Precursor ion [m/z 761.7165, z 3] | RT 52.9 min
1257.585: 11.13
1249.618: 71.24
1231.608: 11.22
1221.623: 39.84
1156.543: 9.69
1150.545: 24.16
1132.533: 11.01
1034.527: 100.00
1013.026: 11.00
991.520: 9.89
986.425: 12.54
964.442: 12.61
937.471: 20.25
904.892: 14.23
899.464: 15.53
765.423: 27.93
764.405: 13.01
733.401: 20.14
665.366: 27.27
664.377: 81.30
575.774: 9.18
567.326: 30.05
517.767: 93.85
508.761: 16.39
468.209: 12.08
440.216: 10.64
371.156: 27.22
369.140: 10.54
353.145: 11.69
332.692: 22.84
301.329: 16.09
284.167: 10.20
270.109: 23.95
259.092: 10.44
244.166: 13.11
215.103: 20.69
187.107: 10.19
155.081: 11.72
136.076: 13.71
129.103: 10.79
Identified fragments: [(1034.527, "y10"), (517.767, "y10++"), (664.377, "y6"), (1249.618, "b13"), (1221.623, "a13"), (567.326, "y5"), (765.423, "y7"), (371.156, "int(PGDT)"), (1150.545, "b12"), (270.109, "int(PGD)"), (332.692, "y6++"), (937.471, "y9"), (508.761, "y10-H2O++"), (899.464, "y18++"), (964.442, "b10-H2O"), (468.209, "b5-H2O"), (155.081, "int(GP)"), (1231.608, "b13-H2O"), (1132.533, "b12-H2O"), (1013.026, "y21++"), (369.140, "b4-H2O"), (259.092, "b2"), (284.167, "y5++"), (575.774, "b12++")]
Matches:
  EEAGVPRGEGPAVPGDTPPPTPR, probability 90%
Modifications: none | Calculated mass: 2282.1291 Da | Mass error: -0.6 ppm | Intensity explained: 76% | Bond coverage: 8 of 22 | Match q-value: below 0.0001 | Protein match: Liprin-alpha-3 (Ppfia3, P60469) | Species: Mus musculus | Measured neutral mass: 2282.128 Da

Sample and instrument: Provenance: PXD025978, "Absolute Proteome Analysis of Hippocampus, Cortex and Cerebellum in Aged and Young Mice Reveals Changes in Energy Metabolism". organism=Mus musculus. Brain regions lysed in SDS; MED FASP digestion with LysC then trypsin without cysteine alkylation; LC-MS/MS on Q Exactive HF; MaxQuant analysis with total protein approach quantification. Sample conditions: strain: C57BL/10J; extract: SDS lysate, MED FASP LysC and trypsin digest. The protease used was trypsin. Acquired on Q Exactive HF with HCD.